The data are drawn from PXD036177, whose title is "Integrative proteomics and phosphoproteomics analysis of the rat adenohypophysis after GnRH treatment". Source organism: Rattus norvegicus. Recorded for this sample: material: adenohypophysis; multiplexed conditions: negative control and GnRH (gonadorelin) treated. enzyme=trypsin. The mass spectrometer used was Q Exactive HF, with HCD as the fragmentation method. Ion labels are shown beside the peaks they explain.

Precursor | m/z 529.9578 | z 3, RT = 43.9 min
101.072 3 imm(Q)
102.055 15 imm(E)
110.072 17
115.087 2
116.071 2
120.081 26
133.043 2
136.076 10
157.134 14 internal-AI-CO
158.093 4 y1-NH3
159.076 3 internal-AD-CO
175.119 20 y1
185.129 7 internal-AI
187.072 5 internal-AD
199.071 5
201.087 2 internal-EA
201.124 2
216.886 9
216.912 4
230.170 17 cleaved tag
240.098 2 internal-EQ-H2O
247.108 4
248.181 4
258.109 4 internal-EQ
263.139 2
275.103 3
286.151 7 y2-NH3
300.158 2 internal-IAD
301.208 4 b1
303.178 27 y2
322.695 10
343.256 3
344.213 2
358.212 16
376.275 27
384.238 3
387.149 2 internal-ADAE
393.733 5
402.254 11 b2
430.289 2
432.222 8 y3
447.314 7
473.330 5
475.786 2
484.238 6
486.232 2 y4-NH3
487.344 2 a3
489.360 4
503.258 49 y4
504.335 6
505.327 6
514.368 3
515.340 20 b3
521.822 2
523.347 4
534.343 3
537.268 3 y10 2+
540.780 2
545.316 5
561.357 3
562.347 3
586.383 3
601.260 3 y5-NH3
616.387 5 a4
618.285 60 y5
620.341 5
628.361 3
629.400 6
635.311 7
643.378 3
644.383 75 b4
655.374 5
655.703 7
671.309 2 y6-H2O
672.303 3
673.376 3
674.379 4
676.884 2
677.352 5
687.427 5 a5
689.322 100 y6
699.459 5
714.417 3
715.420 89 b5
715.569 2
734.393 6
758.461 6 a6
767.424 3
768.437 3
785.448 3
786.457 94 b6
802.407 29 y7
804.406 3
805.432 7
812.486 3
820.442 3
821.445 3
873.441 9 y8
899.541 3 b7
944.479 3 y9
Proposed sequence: [+229.1629]-ATLEAAIADAEQR
Certainty: firm
Mass error: +3.1 ppm | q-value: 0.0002 | Measured neutral mass: 1586.852 Da
Looks chimeric with: [+229.1629]-LSDQFHDILIR, 3+, precursor 529.30. Ions: b2 430.289, b3 545.316, y5 629.400, b4 673.376, b5 820.442